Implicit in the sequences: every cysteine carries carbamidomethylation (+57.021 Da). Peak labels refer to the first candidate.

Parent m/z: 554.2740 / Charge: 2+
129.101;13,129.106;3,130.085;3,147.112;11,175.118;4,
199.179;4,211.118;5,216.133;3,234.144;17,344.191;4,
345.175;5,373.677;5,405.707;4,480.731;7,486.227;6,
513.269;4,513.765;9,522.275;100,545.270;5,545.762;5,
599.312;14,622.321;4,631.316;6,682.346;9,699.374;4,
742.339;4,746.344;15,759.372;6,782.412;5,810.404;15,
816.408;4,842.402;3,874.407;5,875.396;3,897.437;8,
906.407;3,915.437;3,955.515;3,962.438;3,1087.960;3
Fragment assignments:
129.10	y1-H2O
130.09	y1-NH3
147.11	y1
211.12	b2-NH3
216.13	y2-H2O
234.14	y2
344.19	y3-H2O
345.18	y3-NH3
373.68	b6(2+)
486.23	b4
522.28	parent-CH4SO(2+)
545.27	parent-H2O(2+)
545.76	parent-NH3(2+)
599.31	b5
622.32	y5
682.35	b6-CH4SO
746.34	b6
810.40	b7-CH4SO
816.41	y7-CH4SO
874.41	b7
897.44	b8-CH4SO
First choice: AREELM(ox)QSK
Estimated probability: 99%
PTMs: oxidation on M6 | Chemical formula: C44H78N14O17S | Species: Flavobacterium johnsoniae

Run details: The sample derives from Flavobacterium johnsoniae UW101. Experimental condition: strain: UW101; material: soluble fraction; extract: SDS-PAGE gel bands, trypsin digest. Digest: trypsin. The data come from Orbitrap Fusion Lumos.